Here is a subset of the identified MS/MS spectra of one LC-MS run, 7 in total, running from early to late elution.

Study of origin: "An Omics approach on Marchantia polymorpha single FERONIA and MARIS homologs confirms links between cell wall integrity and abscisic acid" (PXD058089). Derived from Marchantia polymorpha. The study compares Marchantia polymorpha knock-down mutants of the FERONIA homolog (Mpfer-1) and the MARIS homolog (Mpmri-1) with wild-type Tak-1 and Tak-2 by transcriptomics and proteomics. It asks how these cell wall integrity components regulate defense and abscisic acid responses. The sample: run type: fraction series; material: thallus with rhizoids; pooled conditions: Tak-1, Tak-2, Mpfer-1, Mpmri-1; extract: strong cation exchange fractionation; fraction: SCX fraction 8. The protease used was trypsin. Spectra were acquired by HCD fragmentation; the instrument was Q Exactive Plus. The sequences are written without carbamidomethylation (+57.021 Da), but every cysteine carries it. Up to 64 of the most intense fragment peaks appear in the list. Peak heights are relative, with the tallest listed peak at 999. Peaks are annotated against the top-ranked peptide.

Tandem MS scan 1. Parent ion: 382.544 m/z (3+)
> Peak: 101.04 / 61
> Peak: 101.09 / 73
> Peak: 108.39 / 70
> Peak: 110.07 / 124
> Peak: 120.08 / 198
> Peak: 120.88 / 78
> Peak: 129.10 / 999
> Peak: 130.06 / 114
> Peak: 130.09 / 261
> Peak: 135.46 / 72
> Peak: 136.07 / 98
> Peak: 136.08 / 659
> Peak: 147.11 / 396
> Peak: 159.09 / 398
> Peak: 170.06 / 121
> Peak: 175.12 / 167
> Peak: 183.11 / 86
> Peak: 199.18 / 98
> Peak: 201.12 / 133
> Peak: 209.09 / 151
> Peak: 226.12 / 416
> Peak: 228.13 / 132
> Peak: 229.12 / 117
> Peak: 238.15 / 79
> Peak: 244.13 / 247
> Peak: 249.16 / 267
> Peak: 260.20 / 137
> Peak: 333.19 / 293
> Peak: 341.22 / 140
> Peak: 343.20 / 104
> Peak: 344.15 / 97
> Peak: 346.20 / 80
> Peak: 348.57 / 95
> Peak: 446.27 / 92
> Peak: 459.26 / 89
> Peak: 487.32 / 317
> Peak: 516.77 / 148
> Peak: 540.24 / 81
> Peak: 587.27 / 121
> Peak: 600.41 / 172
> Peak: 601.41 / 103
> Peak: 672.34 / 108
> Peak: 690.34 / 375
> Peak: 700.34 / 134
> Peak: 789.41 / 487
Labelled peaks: 129.10 [y1-H2O], 789.41 [y6], 159.09 [Imm-W], 147.11 [y1], 690.34 [y5], 333.19 [y2], 130.09 [y1-NH3], 516.77 [y8²⁺], 700.34 [b6], 201.12 [a2], 229.12 [b2], 343.20 [int DKV], 344.15 [int VED], 446.27 [y3], 459.26 [y7²⁺]
First choice: LDKVEDLWK, 99%
Modified residues: none
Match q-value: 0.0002
Measured neutral mass: 1144.610 Da
Residues the ladder does not order: E5-D6

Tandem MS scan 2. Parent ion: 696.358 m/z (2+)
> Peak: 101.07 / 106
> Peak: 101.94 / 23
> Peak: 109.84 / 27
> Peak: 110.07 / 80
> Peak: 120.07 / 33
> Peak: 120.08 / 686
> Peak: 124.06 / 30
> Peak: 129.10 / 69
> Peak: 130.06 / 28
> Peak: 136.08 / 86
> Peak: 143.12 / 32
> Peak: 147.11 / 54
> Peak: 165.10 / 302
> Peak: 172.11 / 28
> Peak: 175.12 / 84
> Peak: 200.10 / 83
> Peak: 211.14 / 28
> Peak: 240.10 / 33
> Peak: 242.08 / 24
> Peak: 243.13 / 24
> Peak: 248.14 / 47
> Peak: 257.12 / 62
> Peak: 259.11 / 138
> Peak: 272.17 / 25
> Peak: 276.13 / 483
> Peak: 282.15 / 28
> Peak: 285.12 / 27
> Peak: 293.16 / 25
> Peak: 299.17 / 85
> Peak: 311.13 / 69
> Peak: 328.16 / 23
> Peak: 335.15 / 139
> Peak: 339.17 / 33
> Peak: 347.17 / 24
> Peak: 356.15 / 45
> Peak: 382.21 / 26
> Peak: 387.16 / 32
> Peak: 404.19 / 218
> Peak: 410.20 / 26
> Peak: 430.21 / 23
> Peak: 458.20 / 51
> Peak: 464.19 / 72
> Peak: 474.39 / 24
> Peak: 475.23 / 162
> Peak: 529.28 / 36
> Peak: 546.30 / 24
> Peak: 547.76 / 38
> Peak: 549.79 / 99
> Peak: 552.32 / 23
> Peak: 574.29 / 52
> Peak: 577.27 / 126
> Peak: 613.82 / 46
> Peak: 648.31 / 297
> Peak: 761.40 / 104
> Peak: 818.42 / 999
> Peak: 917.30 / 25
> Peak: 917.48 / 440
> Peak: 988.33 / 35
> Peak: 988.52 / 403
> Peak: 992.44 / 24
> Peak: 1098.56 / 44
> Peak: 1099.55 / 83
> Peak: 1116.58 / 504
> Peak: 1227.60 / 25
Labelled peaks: 818.42 [y7], 120.08 [Imm-F], 1116.58 [y10], 276.13 [b2], 917.48 [y8], 988.52 [y9], 648.31 [y5], 404.19 [b3], 475.23 [b4], 335.15 [y2], 259.11 [b2-NH3], 577.27 [y4], 101.07 [Imm-Q], 761.40 [y6], 549.79 [y10-H2O²⁺], 299.17 [int QAV], 175.12 [y1], 200.10 [int QA], 1099.55 [y10-NH3], 464.19 [y3], 257.12 [int QQ], 574.29 [b5], 458.20 [b4-NH3], 248.14 [a2], 613.82 [y11-H2O²⁺], 1098.56 [y10-H2O], 387.16 [b3-NH3], 172.11 [int QA-CO], 243.13 [int LE], 546.30 [a5], 328.16 [int QQA]
First choice: FQQAVGIALECR, 99%
Modified residues: only the fixed ones
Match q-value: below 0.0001
Measured neutral mass: 1390.701 Da
Residues the ladder does not order: F1-Q2

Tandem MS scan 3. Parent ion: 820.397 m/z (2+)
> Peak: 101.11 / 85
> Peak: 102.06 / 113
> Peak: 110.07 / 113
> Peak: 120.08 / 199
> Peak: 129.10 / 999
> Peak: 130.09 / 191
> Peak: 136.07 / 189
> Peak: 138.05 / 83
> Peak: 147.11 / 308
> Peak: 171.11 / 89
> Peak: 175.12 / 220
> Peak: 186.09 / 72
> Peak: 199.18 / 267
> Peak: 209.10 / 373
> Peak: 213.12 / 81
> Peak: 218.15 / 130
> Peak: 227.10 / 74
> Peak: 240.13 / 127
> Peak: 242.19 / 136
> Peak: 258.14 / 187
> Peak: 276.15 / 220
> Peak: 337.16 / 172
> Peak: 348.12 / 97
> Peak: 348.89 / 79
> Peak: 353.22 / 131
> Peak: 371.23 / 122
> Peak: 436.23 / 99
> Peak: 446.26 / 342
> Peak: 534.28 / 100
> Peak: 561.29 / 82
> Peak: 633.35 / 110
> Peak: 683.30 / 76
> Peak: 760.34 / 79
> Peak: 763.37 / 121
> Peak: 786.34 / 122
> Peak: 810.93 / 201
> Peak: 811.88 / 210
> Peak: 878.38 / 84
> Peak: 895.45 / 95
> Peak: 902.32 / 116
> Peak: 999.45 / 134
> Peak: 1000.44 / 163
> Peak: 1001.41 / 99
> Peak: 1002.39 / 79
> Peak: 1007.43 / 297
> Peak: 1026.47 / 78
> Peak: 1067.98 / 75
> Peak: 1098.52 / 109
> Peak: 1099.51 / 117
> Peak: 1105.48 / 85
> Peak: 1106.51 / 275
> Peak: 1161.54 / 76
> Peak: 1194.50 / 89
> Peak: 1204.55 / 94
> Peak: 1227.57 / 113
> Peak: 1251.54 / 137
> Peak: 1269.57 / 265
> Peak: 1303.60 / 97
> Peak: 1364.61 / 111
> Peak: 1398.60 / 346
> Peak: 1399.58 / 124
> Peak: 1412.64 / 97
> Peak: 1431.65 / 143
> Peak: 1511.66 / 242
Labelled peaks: 129.10 [y1-H2O], 1398.60 [y12], 446.26 [y4], 147.11 [y1], 1007.43 [y9], 1106.51 [y10], 1269.57 [y11], 276.15 [y2], 811.88 [p-NH3²⁺], 130.09 [y1-NH3], 136.07 [Imm-Y], 258.14 [y2-H2O], 1251.54 [b11], 242.19 [b2], 353.22 [b3-H2O], 371.23 [b3], 763.37 [y7], 102.06 [Imm-E], 1364.61 [b12], 633.35 [b5], 534.28 [b4], 101.11 [a1], 878.38 [y8], 561.29 [y5]
First choice: KLEYVEDMADGIEK, 99%
Modified residues: none
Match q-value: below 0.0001
Measured neutral mass: 1638.779 Da
Residues the ladder does not order: K1-L2, M8-A9

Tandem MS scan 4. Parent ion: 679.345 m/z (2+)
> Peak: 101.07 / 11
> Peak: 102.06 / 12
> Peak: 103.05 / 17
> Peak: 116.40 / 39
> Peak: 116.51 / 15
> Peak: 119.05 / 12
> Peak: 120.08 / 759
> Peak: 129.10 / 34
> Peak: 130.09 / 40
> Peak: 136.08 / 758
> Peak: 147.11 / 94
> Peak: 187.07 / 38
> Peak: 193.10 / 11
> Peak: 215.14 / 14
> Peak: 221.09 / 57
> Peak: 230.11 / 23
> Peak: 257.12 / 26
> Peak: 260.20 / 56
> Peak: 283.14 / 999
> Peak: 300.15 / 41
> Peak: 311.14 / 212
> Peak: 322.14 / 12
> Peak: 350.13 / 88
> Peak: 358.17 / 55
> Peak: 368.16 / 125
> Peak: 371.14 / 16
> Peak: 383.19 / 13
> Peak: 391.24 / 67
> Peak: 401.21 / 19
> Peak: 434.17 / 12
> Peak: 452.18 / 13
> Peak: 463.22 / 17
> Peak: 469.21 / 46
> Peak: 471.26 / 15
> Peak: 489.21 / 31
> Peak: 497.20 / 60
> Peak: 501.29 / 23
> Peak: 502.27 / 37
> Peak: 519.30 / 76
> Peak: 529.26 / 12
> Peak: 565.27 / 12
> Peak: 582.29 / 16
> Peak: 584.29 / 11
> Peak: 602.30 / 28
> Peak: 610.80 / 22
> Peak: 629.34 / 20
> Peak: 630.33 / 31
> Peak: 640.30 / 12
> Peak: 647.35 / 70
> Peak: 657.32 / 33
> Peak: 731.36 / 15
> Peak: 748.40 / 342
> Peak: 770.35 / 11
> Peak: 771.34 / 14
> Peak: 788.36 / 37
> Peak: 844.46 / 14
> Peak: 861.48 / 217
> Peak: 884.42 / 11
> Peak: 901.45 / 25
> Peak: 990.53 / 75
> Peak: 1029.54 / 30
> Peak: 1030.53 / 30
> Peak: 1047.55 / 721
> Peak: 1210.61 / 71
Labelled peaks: 283.14 [a2], 120.08 [Imm-F], 136.08 [Imm-Y], 1047.55 [y9], 748.40 [y6], 861.48 [y7], 311.14 [b2], 368.16 [b3], 147.11 [y1], 350.13 [int YGE], 519.30 [y4], 990.53 [y8], 1210.61 [y10], 647.35 [y5], 391.24 [y3], 497.20 [b4], 221.09 [int YG], 260.20 [y2], 358.17 [int TQQ], 469.21 [a4], 300.15 [int GEI], 130.09 [y1-NH3], 187.07 [int GE], 502.27 [y4-NH3], 129.10 [y1-H2O], 630.33 [y5-NH3], 489.21 [int TQQM], 1029.54 [y9-H2O], 257.12 [int QQ], 230.11 [int TQ], 401.21 [int GEIT], 463.22 [int YGEI], 471.26 [int ITQQ], 844.46 [y7-NH3], 215.14 [int IT], 102.06 [Imm-E], 101.07 [Imm-Q], 193.10 [int YG-CO]
First choice: FYGEITQQMLK, 99%
Modified residues: none
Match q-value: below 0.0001
Measured neutral mass: 1356.675 Da
Residues the ladder does not order: none

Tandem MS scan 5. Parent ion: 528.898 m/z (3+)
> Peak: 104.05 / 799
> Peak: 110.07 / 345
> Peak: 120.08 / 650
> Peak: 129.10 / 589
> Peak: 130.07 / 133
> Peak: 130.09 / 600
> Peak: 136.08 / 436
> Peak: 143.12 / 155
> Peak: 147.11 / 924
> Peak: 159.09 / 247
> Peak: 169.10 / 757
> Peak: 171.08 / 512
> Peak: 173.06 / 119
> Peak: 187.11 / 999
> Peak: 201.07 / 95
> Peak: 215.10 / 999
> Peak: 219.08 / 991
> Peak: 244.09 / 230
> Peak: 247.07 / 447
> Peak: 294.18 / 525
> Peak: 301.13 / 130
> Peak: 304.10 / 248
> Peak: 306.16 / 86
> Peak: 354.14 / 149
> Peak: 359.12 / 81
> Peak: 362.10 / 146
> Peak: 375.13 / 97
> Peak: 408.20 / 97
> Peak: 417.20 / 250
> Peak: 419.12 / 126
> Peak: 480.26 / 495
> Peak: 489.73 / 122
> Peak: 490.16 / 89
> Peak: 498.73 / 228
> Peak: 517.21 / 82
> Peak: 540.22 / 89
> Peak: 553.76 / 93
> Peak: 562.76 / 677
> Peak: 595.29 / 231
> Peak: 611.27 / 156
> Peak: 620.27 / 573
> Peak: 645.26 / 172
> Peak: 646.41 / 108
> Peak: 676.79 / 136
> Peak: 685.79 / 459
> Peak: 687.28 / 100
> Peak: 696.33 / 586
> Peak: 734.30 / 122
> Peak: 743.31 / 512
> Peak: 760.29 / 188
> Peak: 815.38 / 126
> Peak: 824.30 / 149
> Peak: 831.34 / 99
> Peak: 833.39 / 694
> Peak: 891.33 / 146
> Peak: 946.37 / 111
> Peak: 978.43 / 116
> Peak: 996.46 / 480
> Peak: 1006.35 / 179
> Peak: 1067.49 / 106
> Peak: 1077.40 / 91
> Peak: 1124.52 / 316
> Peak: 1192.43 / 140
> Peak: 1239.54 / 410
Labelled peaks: 215.10 [b2], 187.11 [a2], 219.08 [int DM-CO], 147.11 [y1], 104.05 [Imm-M], 833.39 [y6], 562.76 [y9²⁺], 120.08 [Imm-F], 130.09 [y1-NH3], 129.10 [y1-H2O], 696.33 [y5], 620.27 [y10²⁺], 294.18 [y2], 743.31 [y12²⁺], 480.26 [y3], 996.46 [y7], 685.79 [y11²⁺], 247.07 [int DM], 136.08 [Imm-Y], 1239.54 [y10], 110.07 [Imm-H], 1124.52 [y9], 417.20 [y6²⁺], 304.10 [int MDG], 159.09 [Imm-W], 595.29 [y4], 244.09 [int DGA], 498.73 [y7²⁺], 611.27 [y10-H2O²⁺], 354.14 [int HTD], 362.10 [int DMD], 676.79 [y11-H2O²⁺], 301.13 [int YH], 419.12 [int DMDG], 815.38 [y6-H2O], 489.73 [y7-H2O²⁺], 734.30 [y12-H2O²⁺], 173.06 [int DG], 1067.49 [y8], 408.20 [y6-H2O²⁺], 375.13 [int MDGA], 553.76 [y9-H2O²⁺], 540.22 [int HTDW], 517.21 [int YHTD]
First choice: VDMDGAYHTDWFK, 99%
Modified residues: none
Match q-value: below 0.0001
Measured neutral mass: 1583.672 Da
Residues the ladder does not order: none

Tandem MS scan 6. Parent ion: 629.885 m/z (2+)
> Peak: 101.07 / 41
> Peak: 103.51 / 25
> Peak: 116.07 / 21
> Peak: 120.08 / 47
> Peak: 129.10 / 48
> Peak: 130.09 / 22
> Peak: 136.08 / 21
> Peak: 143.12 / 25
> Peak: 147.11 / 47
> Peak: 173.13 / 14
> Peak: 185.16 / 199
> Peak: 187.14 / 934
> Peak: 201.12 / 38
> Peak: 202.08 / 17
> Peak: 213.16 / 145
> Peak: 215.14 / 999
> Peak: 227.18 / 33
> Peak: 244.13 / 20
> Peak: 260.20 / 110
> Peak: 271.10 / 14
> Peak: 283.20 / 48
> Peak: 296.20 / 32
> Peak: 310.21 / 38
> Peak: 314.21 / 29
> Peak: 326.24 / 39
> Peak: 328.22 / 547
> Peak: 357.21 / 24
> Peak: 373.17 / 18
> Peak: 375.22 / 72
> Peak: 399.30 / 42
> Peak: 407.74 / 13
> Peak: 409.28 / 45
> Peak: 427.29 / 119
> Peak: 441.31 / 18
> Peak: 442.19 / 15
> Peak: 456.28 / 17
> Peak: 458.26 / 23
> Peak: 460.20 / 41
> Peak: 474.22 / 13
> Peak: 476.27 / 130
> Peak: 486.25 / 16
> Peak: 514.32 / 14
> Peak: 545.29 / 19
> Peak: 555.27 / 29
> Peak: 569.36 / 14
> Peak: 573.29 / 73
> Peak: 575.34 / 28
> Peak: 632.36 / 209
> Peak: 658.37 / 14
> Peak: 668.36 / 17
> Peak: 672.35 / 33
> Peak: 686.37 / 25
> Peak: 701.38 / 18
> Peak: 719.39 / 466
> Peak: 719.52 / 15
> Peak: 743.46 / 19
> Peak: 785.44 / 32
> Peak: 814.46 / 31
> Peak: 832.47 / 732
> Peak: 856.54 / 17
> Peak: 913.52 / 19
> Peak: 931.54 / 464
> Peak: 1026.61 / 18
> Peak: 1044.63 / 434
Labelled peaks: 215.14 [b2], 187.14 [a2], 832.47 [y8], 328.22 [b3], 719.39 [y7], 931.54 [y9], 1044.63 [y10], 632.36 [y6], 185.16 [int LV-CO], 213.16 [int LV], 476.27 [y4], 427.29 [b4], 260.20 [y2], 375.22 [y3], 129.10 [y1-H2O], 147.11 [y1], 409.28 [b4-H2O], 399.30 [a4], 326.24 [int LLV], 310.21 [b3-H2O], 201.12 [int LS], 227.18 [int LL], 814.46 [y8-H2O], 575.34 [y5], 357.21 [y3-H2O], 458.26 [y4-H2O], 130.09 [y1-NH3], 244.13 [int SGV], 1026.61 [y10-H2O], 373.17 [int GVTD], 701.38 [y7-H2O], 173.13 [int LS-CO], 407.74 [y8-H2O²⁺]
First choice: TLLVLSGVTDLK, 99%
Modified residues: none
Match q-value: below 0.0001
Measured neutral mass: 1257.755 Da
Residues the ladder does not order: T1-L2

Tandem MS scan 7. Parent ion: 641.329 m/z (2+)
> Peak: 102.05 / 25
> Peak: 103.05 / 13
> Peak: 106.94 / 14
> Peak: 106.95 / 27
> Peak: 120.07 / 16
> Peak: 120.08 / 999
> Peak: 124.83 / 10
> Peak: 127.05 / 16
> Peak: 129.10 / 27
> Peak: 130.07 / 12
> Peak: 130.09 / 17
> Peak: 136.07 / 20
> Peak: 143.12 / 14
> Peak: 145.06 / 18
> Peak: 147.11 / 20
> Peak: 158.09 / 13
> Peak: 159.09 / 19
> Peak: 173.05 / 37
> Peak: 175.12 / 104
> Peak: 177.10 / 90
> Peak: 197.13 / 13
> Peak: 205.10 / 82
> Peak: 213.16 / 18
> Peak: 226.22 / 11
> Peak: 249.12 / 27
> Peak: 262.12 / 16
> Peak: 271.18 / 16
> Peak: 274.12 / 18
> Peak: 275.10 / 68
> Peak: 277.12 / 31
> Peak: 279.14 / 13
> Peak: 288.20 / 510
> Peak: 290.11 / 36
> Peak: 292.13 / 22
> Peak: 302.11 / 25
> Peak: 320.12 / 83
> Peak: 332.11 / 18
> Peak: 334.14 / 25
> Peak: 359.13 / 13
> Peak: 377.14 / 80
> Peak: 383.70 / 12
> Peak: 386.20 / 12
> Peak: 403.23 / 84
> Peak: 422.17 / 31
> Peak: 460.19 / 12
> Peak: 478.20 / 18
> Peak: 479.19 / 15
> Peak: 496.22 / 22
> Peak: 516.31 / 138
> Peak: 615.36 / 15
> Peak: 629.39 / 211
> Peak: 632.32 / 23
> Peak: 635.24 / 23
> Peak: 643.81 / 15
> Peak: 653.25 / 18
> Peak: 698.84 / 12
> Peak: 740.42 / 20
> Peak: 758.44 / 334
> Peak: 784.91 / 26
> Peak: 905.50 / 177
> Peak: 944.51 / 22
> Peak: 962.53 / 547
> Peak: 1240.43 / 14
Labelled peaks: 120.08 [Imm-F], 962.53 [y8], 288.20 [y2], 758.44 [y6], 629.39 [y5], 905.50 [y7], 516.31 [y4], 175.12 [y1], 177.10 [int GF-CO], 403.23 [y3], 320.12 [b3], 205.10 [int GF], 377.14 [b4], 173.05 [b2], 277.12 [int FE], 249.12 [int FE-CO], 102.05 [Imm-E], 302.11 [b3-H2O], 334.14 [int GFE], 635.24 [b6-H2O], 632.32 [p-H2O²⁺], 292.13 [a3], 740.42 [y6-H2O], 145.06 [a2], 653.25 [b6], 262.12 [int GFG], 271.18 [y2-NH3], 158.09 [y1-NH3], 359.13 [b4-H2O], 386.20 [y3-NH3]
First choice: DGFGFEILDIR, 99%
Modified residues: none
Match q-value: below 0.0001
Measured neutral mass: 1280.643 Da
Residues the ladder does not order: D1-G2